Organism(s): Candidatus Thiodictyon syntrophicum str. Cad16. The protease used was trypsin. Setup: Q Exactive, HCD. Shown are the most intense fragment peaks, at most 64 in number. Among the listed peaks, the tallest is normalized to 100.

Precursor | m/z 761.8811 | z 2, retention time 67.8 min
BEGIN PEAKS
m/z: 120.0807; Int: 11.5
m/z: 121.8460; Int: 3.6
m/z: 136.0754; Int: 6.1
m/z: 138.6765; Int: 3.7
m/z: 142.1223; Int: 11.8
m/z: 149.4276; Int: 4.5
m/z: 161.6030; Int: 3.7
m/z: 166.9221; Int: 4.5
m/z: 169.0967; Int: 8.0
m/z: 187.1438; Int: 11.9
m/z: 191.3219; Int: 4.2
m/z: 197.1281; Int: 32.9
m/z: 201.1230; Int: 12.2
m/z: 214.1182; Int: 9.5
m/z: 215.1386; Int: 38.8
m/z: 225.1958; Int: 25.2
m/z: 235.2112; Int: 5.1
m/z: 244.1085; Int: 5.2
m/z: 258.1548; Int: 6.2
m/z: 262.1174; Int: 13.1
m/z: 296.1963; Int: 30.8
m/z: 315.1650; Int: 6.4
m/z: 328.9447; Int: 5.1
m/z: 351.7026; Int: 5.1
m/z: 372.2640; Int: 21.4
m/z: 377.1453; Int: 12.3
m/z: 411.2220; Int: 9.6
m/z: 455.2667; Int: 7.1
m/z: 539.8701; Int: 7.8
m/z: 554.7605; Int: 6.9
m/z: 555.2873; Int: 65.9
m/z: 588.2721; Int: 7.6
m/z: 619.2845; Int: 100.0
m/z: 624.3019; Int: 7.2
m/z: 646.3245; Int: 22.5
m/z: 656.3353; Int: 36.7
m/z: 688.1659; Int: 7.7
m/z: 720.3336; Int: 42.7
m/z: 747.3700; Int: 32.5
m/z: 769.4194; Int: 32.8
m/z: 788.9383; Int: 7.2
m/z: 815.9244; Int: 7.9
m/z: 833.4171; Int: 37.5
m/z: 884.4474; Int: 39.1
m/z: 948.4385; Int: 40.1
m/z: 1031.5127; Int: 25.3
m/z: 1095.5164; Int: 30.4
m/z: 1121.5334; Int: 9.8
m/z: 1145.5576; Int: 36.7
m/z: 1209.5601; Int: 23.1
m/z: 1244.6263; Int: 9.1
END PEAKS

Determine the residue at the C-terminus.
It is arginine (R).

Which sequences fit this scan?
ITVNFDLTPAEM[+15.9949]R
Assignment confidence: 99%
Lower-ranked matches: nothing close

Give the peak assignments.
[(120.0807, "imm. F"), (169.0967, "internal PA"), (187.1438, "a2"), (197.1281, "b2-H2O"), (201.1230, "internal TV"), (214.1182, "internal VN"), (215.1386, "b2"), (258.1548, "y2-CH4SO"), (262.1174, "internal NF"), (296.1963, "b3-H2O"), (315.1650, "internal TVN"), (377.1453, "internal NFD"), (411.2220, "b4-NH3"), (555.2873, "y5-CH4SO"), (619.2845, "y5"), (656.3353, "y6-CH4SO"), (720.3336, "y6"), (769.4194, "y7-CH4SO"), (833.4171, "y7"), (884.4474, "y8-CH4SO"), (948.4385, "y8"), (1031.5127, "y9-CH4SO"), (1095.5164, "y9"), (1145.5576, "y10-CH4SO"), (1209.5601, "y10"), (1244.6263, "y11-CH4SO")]

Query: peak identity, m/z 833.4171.
m/z 833.4171 is labelled y7, which refers to the last 7 residues (LTPAEMR), charge 1+.

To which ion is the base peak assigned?
m/z: 619.2845 | Ion: y5 | Description: the last 5 residues (PAEMR), charge 1+

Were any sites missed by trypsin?
No site was missed.

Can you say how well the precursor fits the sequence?
The deviation from the calculated m/z of 761.8821 is -1.4 ppm.